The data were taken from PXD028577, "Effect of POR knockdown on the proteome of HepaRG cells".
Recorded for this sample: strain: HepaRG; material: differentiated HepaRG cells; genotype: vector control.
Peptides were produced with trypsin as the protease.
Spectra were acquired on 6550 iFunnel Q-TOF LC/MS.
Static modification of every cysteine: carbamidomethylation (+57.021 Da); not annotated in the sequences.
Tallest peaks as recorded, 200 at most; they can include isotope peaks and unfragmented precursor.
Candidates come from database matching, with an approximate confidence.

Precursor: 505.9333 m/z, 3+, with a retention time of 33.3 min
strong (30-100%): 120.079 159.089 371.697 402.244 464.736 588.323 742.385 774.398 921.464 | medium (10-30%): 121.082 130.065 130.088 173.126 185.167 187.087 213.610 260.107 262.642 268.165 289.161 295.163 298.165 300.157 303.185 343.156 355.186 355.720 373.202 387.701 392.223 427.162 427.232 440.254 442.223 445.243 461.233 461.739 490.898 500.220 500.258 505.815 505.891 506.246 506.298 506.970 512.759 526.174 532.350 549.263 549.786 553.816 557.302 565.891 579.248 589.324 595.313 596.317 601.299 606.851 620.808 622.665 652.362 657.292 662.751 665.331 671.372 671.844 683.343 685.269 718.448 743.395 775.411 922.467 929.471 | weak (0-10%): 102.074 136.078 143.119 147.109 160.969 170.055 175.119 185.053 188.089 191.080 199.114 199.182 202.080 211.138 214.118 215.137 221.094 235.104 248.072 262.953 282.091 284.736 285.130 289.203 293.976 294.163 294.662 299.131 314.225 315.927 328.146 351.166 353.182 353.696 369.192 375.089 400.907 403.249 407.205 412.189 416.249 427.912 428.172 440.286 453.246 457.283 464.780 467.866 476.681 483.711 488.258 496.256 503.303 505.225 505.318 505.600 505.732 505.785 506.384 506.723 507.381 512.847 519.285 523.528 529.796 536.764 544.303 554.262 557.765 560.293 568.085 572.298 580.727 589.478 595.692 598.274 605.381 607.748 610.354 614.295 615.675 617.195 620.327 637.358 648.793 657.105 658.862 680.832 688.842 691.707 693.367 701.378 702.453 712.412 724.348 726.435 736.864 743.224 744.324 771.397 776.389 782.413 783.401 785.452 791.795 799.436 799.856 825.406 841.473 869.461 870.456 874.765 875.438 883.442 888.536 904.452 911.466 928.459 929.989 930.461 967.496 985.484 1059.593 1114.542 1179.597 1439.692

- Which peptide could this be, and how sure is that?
  1. KPSNPAFWWINR (prob. 0.98)

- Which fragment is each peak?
  175.119 (y1); 289.161 (y2); 402.244 (y3); 588.323 (y4); 774.398 (y5); 387.701 (y5++); 921.464 (y6); 461.233 (y6++); 427.232 (b4); 214.118 (b4++); 262.642 (b5++); 595.313 (b6); 298.165 (b6++); 742.385 (b7); 371.697 (b7++); 928.459 (b8); 464.736 (b8++); 1114.542 (b9); 557.765 (b9++); 904.452 (y6-NH3); 536.764 (y8-NH3++); 549.263 (b9-NH3++); 500.258 (p-NH3+++); 202.080 (int SN); 120.079 (imm(F)); 159.089 (imm(W)); 121.082 (imm(F) isotope); 403.249 (y3 isotope); 461.739 (y6++ isotope); 589.324 (y4 isotope); 596.317 (b6 isotope); 743.395 (b7 isotope); 922.467 (y6 isotope)

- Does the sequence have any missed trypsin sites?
  Missed cleavages: none.

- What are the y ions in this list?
  y1, y2, y3, y4, y5 and y6.